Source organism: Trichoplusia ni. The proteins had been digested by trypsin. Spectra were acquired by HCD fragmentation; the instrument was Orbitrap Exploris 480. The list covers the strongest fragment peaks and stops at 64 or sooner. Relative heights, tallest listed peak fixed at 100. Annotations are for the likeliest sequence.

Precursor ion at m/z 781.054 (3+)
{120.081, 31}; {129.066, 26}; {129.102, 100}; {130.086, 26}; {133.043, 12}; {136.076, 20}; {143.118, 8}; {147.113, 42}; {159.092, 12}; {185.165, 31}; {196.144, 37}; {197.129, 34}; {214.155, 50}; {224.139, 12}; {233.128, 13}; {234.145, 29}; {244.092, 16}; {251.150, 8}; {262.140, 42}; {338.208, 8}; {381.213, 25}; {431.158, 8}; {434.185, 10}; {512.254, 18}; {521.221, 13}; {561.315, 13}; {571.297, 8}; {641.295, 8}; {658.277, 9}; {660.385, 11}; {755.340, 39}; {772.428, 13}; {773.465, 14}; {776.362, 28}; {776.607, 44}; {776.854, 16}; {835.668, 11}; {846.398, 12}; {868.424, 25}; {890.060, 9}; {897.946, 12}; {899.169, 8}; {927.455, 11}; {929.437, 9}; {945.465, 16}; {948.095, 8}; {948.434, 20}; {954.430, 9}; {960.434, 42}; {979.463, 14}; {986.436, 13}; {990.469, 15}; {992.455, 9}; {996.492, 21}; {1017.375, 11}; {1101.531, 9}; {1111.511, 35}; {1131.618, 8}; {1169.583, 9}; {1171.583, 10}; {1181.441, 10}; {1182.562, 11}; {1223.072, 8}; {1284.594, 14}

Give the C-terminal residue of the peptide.
It is lysine (K).

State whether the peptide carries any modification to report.
Negative.

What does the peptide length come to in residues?
20 residues long.

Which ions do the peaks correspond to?
147.113 (y1 +K); 234.145 (y2 +S); 381.213 (y3 +F); 512.254 (y4 +M); 641.295 (y5 +E); 755.340 (y6 +N); 868.424 (y7 +L); 996.492 (y8 +Q); 1111.511 (y9 +D); 945.465 (b8); 129.102 (y1-H2O); 130.086 (y1-NH3); 979.463 (y8-NH3); 927.455 (b8-H2O); 571.297 (b10-H2O 2+); 185.165 (a2); 431.158 (WED internal); 120.081 (immonium F); 159.092 (immonium W)

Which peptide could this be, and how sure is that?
{"VIKWEDSSLTADQLNEMFSK": "99%"}